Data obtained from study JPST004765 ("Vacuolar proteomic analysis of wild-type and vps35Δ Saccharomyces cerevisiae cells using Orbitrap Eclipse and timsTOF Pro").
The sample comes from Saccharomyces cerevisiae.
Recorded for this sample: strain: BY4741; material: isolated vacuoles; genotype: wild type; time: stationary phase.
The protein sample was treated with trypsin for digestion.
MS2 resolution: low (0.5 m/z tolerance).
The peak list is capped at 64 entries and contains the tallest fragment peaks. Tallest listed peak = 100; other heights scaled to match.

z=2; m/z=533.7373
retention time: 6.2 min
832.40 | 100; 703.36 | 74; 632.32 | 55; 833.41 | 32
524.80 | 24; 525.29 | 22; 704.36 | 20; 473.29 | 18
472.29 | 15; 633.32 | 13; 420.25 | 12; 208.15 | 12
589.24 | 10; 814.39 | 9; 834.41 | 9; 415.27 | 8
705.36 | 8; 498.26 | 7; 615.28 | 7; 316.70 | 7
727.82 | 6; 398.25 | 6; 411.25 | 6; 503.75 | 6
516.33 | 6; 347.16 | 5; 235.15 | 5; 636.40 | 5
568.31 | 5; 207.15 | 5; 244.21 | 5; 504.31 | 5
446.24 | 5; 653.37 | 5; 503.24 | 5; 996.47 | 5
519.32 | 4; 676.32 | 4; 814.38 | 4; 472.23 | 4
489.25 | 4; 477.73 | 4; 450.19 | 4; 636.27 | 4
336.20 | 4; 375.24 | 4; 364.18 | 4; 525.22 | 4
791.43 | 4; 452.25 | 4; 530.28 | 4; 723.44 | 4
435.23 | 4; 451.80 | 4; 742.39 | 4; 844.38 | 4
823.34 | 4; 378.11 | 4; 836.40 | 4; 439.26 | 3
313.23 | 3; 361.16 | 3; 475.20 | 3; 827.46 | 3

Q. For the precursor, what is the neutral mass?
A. From (m/z − 1.00728) × 2 we get 1065.460 Da.

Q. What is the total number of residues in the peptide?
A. It contains 10 residues.

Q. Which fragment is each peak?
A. 244.21 [y2]; 415.27 [y4]; 472.29 [y5]; 632.32 [y6]; 316.70 [y6++]; 703.36 [y7]; 832.40 [y8]; 498.26 [y9++]; 235.15 [b2]; 364.18 [b3]; 435.23 [b4]; 823.34 [b8]; 398.25 [y4-NH3]; 615.28 [y6-NH3]; 814.39 [y8-H2O]; 207.15 [a2]; 336.20 [a3]; 524.80 [precursor-H2O++]; 633.32 [y6 M+1]; 704.36 [y7 M+1]; 833.41 [y8 M+1]

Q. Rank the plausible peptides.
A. AYEAC(cam)GGNPK (very likely)

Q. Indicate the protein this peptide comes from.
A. Calcium channel YVC1 (YVC1, Q12324), residues 75 to 84.

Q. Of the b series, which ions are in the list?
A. b2, b3, b4 and b8.

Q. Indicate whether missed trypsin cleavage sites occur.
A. None present.

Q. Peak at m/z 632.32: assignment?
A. m/z 632.32 is identified as y6, representing the last 6 residues (CGGNPK), charge 1+.